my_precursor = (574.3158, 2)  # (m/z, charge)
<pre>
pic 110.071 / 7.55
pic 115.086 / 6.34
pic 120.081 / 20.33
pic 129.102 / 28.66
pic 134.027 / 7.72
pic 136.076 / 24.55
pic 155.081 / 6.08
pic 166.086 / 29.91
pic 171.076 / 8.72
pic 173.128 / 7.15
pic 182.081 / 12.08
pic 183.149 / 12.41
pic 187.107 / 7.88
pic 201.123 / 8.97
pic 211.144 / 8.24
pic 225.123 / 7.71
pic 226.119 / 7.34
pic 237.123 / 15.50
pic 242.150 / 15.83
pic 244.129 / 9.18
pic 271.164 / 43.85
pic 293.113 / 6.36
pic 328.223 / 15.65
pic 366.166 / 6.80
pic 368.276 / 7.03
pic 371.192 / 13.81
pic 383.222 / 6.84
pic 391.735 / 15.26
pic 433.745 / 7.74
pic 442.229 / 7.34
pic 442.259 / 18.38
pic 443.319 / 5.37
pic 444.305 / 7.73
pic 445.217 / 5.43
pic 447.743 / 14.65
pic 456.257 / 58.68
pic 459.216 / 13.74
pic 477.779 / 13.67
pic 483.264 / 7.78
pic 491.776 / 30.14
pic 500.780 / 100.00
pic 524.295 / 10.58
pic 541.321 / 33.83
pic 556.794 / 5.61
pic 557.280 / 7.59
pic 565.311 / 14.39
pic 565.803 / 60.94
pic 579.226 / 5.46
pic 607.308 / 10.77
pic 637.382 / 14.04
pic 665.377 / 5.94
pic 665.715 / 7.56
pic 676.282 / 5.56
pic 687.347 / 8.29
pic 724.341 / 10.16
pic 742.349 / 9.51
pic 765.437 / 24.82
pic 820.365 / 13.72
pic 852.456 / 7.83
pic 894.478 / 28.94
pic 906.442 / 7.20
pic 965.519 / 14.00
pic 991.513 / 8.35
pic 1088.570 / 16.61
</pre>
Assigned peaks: 120.081 [immonium F], 166.086 [y1], 237.123 [y2], 242.150 [internal LQ], 271.164 [b4^2], 366.166 [y3], 371.192 [internal LQE], 383.222 [b6-NH3^2], 391.735 [b6^2], 442.229 [internal LQEA], 447.743 [b7-NH3^2], 456.257 [b7^2], 483.264 [b8-NH3^2], 491.776 [b8^2], 524.295 [b4-NH3], 541.321 [b4], 565.311 [p-H2O^2], 565.803 [p-NH3^2], 607.308 [y5], 637.382 [b5-NH3], 765.437 [b6-NH3], 894.478 [b7-NH3], 965.519 [b8-NH3], 991.513 [y8]
Rank 1: RLRDLQEAF
Chance of being right: 99%
Formula: C50H82N16O15
Calculated monoisotopic mass: 1146.6146 Da
Explained intensity: 51%
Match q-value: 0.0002
Protein match: Charged multivesicular body protein 7 (CHMP7, Q8WUX9)
Species: Homo sapiens
Order taken from the database: L2-D4, L5-Q6

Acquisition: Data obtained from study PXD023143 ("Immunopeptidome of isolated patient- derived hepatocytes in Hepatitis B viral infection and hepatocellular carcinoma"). The sample derives from Homo sapiens. A protease was not used on the sample before the peptides were measured. The measurements used Orbitrap Fusion Lumos as the mass spectrometer and HCD for fragmentation.